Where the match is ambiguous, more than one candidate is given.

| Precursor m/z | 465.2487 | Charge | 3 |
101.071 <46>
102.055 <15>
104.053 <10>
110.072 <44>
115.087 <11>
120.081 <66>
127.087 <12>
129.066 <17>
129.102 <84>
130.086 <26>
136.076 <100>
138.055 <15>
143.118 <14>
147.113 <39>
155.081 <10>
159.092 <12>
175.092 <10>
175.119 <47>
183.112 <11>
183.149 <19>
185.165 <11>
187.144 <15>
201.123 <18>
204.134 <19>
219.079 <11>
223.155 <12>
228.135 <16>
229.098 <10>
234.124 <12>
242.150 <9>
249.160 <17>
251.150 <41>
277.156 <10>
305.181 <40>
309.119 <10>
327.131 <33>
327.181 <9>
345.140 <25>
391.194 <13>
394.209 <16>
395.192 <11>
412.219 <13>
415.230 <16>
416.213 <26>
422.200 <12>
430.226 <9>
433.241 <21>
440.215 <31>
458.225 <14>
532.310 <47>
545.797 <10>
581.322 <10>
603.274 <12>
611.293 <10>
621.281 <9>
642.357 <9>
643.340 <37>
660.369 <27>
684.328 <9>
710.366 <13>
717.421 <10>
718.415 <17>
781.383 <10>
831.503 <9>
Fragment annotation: 147.113 y1 +K, 204.134 y2 +G, 305.181 y3 +T, 433.241 y4 +Q, 532.310 y5 +V, 660.369 y6 +Q, 345.140 b3 +ENT, 458.225 b4 +I, 621.281 b5 +Y, 129.102 y1-H2O, 130.086 y1-NH3, 415.230 y4-H2O, 416.213 y4-NH3, 642.357 y6-H2O, 643.340 y6-NH3, 327.131 b3-H2O, 440.215 b4-H2O, 603.274 b5-H2O, 102.055 a1, 430.226 a4, 228.135 int QV, 242.150 int LQ, 249.160 int IY-CO, 277.156 int IY, 101.071 immonium Q, 136.076 immonium Y
Best hit: ENTIYLQVQTGK
Est. probability: 0.99
PTMs: none; Calculated mass: 1392.7249 Da; Backbone bonds with an ion: 9 of 11; Observed mass: 1392.724 Da; Order not shown by the fragments: E1-T3

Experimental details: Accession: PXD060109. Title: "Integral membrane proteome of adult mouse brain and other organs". Sample from Mus musculus. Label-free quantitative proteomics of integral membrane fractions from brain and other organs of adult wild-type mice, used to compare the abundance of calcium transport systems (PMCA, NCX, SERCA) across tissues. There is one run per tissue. Experimental condition: genotype: wild type; material: kidney; extract: integral membrane fraction (carbonate-extracted); time: adult. The enzyme used for digestion was trypsin.